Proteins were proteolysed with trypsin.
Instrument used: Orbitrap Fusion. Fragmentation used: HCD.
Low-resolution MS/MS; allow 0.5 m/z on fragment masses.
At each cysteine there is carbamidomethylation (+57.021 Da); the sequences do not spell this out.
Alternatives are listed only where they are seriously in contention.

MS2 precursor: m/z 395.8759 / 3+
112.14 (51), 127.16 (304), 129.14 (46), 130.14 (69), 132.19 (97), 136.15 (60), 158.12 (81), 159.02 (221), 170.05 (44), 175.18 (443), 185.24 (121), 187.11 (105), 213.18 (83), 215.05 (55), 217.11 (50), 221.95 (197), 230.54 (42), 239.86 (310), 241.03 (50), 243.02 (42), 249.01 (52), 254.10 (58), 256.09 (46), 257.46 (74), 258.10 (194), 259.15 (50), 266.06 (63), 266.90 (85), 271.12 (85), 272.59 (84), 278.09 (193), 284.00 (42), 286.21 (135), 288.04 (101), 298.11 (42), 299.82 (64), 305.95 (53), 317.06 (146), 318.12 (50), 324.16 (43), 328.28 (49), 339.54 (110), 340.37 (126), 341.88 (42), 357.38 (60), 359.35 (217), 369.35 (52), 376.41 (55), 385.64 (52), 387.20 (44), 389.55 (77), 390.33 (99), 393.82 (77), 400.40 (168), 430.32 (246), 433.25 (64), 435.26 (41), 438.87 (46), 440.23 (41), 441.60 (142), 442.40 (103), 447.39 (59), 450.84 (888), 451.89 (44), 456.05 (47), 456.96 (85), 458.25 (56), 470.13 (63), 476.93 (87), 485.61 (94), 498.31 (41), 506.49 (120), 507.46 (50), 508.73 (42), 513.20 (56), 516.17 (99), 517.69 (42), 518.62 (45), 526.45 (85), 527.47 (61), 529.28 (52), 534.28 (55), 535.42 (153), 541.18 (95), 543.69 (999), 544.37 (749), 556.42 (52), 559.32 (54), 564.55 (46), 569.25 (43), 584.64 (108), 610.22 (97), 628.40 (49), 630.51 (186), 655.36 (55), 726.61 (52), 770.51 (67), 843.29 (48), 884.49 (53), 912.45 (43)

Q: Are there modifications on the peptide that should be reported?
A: Modifications to report: none.

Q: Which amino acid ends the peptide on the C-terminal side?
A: Residue: arginine (R).

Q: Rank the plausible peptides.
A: VWNRSPEAAR
Estimated probability: 99%
Other candidates: none found

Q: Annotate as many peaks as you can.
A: y1 at 175.18 | y3 at 317.06 | y5++ at 272.59 | y6 at 630.51 | y8++ at 450.84 | b2 at 286.21 | b3 at 400.40 | b4 at 556.42 | b9++ at 506.49 | y1-NH3 at 158.12 | y9++ or y5 at 543.69 | prec-H2O+++ at 390.33 | immonium W at 159.02

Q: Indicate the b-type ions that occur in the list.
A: b2, b3, b4 and b9.

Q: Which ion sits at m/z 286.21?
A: Ion b2 is the peak at m/z 286.21: the first 2 residues (VW), charge 1+.

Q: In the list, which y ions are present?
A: y1, y3, y5, y6 and y8.